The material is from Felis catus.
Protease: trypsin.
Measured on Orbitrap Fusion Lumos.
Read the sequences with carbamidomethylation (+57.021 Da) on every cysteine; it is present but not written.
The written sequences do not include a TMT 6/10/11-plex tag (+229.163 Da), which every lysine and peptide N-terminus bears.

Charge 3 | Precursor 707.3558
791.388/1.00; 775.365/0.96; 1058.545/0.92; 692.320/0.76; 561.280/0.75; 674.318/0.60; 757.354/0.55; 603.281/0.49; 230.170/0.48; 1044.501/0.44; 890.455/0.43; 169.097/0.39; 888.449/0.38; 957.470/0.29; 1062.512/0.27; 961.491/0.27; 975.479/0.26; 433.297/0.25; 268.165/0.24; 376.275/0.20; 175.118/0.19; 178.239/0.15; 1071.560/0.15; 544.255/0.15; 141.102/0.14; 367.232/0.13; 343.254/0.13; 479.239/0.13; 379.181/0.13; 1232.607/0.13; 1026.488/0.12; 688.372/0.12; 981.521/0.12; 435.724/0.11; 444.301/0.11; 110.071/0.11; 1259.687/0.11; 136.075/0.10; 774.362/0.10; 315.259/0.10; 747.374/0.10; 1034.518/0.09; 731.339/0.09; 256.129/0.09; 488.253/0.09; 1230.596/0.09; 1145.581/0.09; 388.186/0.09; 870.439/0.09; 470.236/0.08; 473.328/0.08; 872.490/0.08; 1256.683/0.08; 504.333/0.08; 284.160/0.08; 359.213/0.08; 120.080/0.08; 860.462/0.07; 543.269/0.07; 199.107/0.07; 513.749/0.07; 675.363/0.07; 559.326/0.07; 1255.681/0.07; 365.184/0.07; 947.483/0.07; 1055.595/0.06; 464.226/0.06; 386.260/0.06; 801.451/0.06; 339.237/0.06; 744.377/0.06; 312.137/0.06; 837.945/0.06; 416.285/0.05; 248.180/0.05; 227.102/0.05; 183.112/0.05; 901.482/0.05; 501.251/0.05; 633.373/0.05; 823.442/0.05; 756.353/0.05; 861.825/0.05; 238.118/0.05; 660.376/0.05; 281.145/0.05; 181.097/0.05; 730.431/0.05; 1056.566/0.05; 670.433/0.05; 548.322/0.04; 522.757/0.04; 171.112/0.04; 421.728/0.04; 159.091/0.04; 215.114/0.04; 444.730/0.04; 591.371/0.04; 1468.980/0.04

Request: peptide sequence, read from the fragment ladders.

The neutral mass of the precursor (m/z 707.3558, 3+) is 2119.046 Da.

y-ion ladder, read starting at the C-terminus, from H2O plus a proton (19.018):
y1 175.118: +156.100 = R
y 464.226: +289.108 = unidentified residues
y 561.280: +97.054 = P
y 692.320: +131.040 = M
y 791.388: +99.068 = V
y 890.455: +99.067 = V
y 961.491: +71.036 = A
y 1058.545: +97.054 = P
y 1145.581: +87.036 = S
y 1232.607: +87.026 = S
MH+ minus the last y ion: 887.45 = unidentified residues

Take a proton (1.007) as the start and read the b series from the N-terminus:
b1 359.213: +358.206 = E with the terminal +229.16
b2 488.253: +129.040 = E
b3 603.281: +115.028 = D
b4 674.318: +71.037 = A
b5 775.365: +101.047 = T
b6 888.449: +113.084 = L/I
b7 975.479: +87.030 = S
b8 1062.512: +87.033 = S
b10 1230.596: +168.084 = perhaps A + P (order unknown)

The steps fix EEDATLSSPAVVMP[gap 289.108]R, where a mass stands for residues that they leave open. Leu and Ile weigh the same, so both are written L.

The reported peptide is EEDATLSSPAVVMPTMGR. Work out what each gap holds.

TMG accounts for the 289.108 gap (calc. 289.110).
Peptide mass: 2119.049 Da (calculated).

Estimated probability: 99%
Peak labels: 175.118 [y_1+]; 464.226 [y_4+]; 561.280 [y_5+]; 281.145 [y_5++]; 692.320 [y_6+]; 791.388 [y_7+]; 890.455 [y_8+]; 961.491 [y_9+]; 1058.545 [y_10+]; 1145.581 [y_11+]; 1232.607 [y_12+]; 359.213 [b_1+]; 488.253 [b_2+]; 603.281 [b_3+]; 674.318 [b_4+]; 775.365 [b_5+]; 888.449 [b_6+]; 975.479 [b_7+]; 1062.512 [b_8+]; 1230.596 [b_10+]; 215.114 [y_2-NH3+]; 543.269 [y_5-H2O+]; 544.255 [y_5-NH3+]; 774.362 [y_7-NH3+]; 757.354 [b_5-H2O+]; 870.439 [b_6-H2O+]; 957.470 [b_7-H2O+]; 1044.501 [b_8-H2O+]; 747.374 [a_5+]; 947.483 [a_7+]; 1034.518 [a_8+]; 141.102 [PA-CO internal]; 169.097 [PA internal]; 171.112 [AV internal]; 181.097 [PT-H2O internal]; 199.107 [PT internal]; 238.118 [SPA-H2O internal]; 256.129 [SPA internal]; 268.165 [PAV internal]; 367.232 [PAVV internal]; 230.170 [intact tag]